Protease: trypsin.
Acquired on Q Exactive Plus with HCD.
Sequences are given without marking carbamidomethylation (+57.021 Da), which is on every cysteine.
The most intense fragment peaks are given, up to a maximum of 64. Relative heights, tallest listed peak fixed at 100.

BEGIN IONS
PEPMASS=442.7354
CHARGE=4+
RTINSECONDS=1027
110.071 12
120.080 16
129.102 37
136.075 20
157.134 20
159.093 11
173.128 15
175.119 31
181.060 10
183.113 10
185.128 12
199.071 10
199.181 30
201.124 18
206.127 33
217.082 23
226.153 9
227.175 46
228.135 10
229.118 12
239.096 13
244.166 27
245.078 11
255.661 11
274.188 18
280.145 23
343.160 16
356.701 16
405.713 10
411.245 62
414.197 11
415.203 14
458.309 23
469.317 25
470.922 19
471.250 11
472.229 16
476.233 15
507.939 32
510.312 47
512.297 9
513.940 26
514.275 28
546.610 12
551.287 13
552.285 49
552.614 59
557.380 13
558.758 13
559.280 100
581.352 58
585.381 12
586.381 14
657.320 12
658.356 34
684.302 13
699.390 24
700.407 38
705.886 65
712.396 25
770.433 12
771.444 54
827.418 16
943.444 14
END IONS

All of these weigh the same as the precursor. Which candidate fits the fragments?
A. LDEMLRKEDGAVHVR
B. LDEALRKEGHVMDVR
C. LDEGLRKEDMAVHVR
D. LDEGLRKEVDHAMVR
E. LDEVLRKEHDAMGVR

Answer C: LDEGLRKEDMAVHVR. Matching b and y ions: 12 for A, 7 for B, 16 for C, 9 for D and 7 for E.

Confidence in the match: almost certain, 99%
Assigned peaks:
110.07  imm. H
175.12  y1
201.12  a2
206.13  y3 2+
229.12  b2
255.66  y4 2+
274.19  y2
356.70  y6 2+
411.25  y3
470.92  y12 3+
471.25  b8 2+
510.31  y4
513.94  y13 3+
514.28  y13 3+ iso1
552.29  y14 3+
581.35  y5
705.89  y12 2+
712.40  y6
827.42  y7